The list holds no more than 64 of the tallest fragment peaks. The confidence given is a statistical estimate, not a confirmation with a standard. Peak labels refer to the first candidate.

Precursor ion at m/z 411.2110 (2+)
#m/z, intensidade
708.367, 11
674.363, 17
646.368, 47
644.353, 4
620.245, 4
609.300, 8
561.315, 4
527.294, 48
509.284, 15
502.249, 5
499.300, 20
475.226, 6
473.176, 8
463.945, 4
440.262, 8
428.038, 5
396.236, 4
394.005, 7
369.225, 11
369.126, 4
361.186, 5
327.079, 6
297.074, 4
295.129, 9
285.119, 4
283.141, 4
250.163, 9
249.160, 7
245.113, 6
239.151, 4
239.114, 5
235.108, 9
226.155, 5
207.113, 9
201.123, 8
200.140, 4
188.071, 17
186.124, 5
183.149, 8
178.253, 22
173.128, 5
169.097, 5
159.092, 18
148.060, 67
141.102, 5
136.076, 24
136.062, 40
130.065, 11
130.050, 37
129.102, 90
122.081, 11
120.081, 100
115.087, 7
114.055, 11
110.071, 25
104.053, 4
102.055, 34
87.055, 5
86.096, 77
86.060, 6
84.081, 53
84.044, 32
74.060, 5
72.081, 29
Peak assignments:
y1 +E	148.06
y2 +F	295.13
y5 +RAS	609.30
y6 +V	708.37
b1 +(+42.01)-A	114.06
b3 +VR	369.23
b4 +A	440.26
b5 +S	527.29
b6 +F	674.36
y1-H2O	130.05
b5-H2O	509.28
a1	86.06
a5	499.30
a6	646.37
immonium V	72.08
immonium E-H2O	84.04
immonium E	102.06
immonium F	120.08
First choice: (+42.01)-AVRASFE (firm)
Molecular formula: C36H56N10O12
Calculated mass: 820.4079 Da
Error: -0.6 ppm
Matched intensity: 47%
Protein match: Eukaryotic translation initiation factor 6 (EIF6, P56537)
Taxon: Homo sapiens
Neutral mass: 820.407 Da
Residues the ladder does not order: none

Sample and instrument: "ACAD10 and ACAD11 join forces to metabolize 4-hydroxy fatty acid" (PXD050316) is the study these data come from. The sample analysed here came from Homo sapiens. Sample conditions: material: cell lysate affinity pull-down; extract: anti-HA pull-down. The protein sample was treated with Glu-C for digestion. The peptide ions were fragmented by HCD; the mass spectrometer was Orbitrap Fusion Lumos.